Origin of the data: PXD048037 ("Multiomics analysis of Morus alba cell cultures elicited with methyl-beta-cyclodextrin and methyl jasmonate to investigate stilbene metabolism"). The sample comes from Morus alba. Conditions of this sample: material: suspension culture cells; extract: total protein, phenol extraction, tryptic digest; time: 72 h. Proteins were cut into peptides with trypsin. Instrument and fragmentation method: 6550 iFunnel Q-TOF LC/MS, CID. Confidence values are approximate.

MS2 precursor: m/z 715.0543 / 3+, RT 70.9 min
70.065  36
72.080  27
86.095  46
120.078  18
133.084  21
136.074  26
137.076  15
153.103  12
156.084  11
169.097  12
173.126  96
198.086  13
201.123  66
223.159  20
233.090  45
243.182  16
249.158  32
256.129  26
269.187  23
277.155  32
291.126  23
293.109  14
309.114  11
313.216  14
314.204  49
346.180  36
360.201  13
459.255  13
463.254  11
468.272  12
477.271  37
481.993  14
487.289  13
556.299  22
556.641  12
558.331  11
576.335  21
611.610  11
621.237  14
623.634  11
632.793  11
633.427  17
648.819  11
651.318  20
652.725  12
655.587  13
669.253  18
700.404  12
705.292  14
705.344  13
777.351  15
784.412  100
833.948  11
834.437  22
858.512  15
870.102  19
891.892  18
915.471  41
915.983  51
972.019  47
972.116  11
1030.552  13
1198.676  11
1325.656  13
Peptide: SILYVPAVSPMGKDDIVNPK
Probability: 0.60
Measured neutral mass: 2142.141 Da
Peak assignments: 784.412: y15++, 173.126: a2+, 201.123: b2+, 314.204: b3+, 972.019: y18++, 86.095: immonium L/I, 915.471: y17++, 477.271: b4+, 70.065: immonium P, 277.155: LY internal, 249.158: LY-CO internal, 72.080: immonium V, 136.074: immonium Y, 576.335: b5+, 459.255: b4-H2O+, 169.097: PA internal, 558.331: b5-H2O+, 833.948: y16++